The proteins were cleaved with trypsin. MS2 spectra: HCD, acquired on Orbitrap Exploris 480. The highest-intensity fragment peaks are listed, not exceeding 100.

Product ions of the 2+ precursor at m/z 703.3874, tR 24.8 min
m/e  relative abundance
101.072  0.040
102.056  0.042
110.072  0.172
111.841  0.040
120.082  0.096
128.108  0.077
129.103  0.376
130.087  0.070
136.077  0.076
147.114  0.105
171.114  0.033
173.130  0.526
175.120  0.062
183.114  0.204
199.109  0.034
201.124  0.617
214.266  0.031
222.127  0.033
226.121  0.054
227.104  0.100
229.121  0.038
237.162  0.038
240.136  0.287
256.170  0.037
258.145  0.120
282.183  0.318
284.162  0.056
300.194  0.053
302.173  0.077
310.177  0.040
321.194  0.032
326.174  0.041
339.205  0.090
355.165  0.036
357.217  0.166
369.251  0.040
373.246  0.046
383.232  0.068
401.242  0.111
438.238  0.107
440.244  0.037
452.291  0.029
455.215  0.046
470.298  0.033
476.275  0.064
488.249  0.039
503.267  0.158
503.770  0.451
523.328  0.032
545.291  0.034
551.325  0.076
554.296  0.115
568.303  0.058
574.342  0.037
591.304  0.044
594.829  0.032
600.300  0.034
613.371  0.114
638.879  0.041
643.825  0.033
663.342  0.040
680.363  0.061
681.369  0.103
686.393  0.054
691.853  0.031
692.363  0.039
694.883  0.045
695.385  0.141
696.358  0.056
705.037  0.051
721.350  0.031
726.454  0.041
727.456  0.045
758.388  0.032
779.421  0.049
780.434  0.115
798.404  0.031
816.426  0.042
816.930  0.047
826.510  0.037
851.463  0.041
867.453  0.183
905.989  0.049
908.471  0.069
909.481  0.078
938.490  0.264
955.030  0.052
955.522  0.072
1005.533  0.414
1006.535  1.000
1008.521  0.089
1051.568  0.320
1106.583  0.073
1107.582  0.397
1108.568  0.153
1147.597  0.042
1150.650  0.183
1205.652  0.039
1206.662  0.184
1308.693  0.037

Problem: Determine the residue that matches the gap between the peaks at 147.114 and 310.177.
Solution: The gap amounts to 163.063; the matching residue is tyrosine (Y) at residue mass 163.063.

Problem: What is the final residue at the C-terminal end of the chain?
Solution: K (lysine).

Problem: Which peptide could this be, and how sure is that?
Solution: VTVTPEVELGAYK
Reliability: 99%

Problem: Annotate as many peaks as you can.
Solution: 147.11 = y1, 310.18 = y2, 438.24 = y4, 551.33 = y5, 680.36 = y6, 908.47 = y8, 1005.53 = y9, 503.27 = y9²⁺, 1106.58 = y10, 1205.65 = y11, 201.12 = b2, 300.19 = b3, 401.24 = b4, 129.10 = y1-H2O, 130.09 = y1-NH3, 663.34 = y6-NH3, 183.11 = b2-H2O, 282.18 = b3-H2O, 383.23 = b4-H2O, 173.13 = a2, 373.25 = a4, 694.88 = p-NH3²⁺, 284.16 = internal TVT-H2O, 302.17 = internal TVT, 326.17 = internal PEV, 455.22 = internal PEVE, 568.30 = internal PEVEL, 102.06 = imm. E, 136.08 = imm. Y, 909.48 = y8 13C